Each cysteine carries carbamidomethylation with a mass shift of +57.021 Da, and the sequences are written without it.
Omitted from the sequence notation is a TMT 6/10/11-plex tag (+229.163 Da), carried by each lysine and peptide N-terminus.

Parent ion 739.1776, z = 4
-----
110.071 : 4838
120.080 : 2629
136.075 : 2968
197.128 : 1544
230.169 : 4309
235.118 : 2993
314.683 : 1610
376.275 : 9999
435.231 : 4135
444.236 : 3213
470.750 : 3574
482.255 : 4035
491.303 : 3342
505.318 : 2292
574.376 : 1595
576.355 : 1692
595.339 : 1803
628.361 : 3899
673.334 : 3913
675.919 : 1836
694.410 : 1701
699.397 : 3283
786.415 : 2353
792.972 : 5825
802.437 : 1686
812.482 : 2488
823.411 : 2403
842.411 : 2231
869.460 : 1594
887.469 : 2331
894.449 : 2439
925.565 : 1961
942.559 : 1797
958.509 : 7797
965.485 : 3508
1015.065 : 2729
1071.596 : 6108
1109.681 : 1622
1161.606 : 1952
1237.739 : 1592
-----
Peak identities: 376.275 [y1], 958.509 [b7], 1071.596 [b8], 792.972 [y12(2+)], 110.071 [immonium H], 230.169 [whole tag], 673.334 [b4], 628.361 [y3], 491.303 [y2], 699.397 [y4], 235.118 [int. PH], 1015.065 [b17(2+)], 812.482 [y5], 786.415 [b5], 887.469 [b6], 925.565 [y6], 675.919 [y10(2+)], 802.437 [b13(2+)], 1109.681 [y8], 314.683 [y3(2+)], 869.460 [b6-H2O], 1237.739 [y9]
ID: EGQELTALLNAPHIQALLLAHDK
Confidence in the match: 99%
PTMs: only the fixed ones | Formula: C127[13C]8H223N33[15N]2O38 | Calculated mass: 2952.6802 Da | Mass error: +0.4 ppm | Backbone bonds with an ion: 15 of 22 | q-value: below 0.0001 | Species: Felis catus | Measured neutral mass: 2952.681 Da

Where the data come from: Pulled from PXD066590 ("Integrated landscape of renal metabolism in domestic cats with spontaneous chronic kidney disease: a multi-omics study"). The sample analysed here came from Felis catus. Sample conditions: material: kidney cortex. Cleaved with trypsin. What were the spectra measured on? Orbitrap Fusion Lumos.